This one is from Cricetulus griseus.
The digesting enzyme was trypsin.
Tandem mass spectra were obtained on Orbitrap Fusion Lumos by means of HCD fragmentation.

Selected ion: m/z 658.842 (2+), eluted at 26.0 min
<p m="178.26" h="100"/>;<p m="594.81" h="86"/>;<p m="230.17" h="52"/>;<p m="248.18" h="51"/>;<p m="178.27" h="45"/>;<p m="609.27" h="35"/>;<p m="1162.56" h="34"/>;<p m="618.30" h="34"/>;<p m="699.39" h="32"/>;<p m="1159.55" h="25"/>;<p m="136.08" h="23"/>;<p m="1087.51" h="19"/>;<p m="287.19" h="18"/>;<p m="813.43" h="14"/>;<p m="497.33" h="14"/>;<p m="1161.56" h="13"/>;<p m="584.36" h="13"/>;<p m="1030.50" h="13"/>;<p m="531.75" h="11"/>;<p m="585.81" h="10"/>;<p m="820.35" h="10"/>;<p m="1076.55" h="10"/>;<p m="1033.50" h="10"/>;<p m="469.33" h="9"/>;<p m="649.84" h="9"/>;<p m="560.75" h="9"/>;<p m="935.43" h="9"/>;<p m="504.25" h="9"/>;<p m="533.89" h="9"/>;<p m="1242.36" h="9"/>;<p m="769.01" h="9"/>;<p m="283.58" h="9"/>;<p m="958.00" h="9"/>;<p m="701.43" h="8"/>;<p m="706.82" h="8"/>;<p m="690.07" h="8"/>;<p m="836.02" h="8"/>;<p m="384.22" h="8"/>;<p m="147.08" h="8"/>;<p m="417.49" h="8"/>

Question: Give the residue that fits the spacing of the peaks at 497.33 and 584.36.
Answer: Subtraction gives 87.03, which matches the residue mass of serine (S) (87.03).

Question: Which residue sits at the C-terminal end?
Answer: Glutamine, i.e. Q.

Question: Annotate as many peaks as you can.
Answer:
147.08 y1+
230.17 intact tag
287.19 b1+
469.33 a3+
497.33 b3+
504.25 y4+
584.36 b4+
585.81 b9++
618.30 y5+
649.84 prec-H2O++
699.39 b5+
813.43 b6+
820.35 y7+
1030.50 y9+

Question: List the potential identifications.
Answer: (tmt)-GPLSDNNSRQ
Reliability: almost certain, 99%

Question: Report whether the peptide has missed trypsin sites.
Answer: Missed after R9; count 1.

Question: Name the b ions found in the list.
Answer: b1, b3, b4, b5, b6 and b9.